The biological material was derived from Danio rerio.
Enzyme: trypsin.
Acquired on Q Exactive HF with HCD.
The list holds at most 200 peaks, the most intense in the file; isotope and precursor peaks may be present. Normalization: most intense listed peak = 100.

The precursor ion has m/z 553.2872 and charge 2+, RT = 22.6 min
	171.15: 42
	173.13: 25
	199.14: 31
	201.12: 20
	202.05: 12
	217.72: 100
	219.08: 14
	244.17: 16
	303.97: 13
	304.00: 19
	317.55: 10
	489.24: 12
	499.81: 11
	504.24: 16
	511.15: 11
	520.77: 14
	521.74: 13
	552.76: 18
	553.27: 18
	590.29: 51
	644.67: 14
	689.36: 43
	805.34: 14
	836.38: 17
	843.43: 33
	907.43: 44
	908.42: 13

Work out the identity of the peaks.
y4 (489.24) | y5 (590.29) | y6 (689.36) | y7 (836.38) | y8 (907.43) | b2 (199.14) | y8-CH4SO (843.43) | a2 (171.15)

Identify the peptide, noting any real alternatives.
VVAM[Oxidation]VTGERQ (prob. 99%)

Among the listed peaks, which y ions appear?
y4, y5, y6, y7 and y8.

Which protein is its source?
Immunity-related GTPase family, q2 (irgq2, Q1LY91), residues 370 to 379.

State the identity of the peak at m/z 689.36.
m/z 689.36 is labelled y6, which refers to the last 6 residues (VTGERQ), charge 1+.

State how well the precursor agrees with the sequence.
Calculation gives m/z 553.2871, hence an error of +0.1 ppm.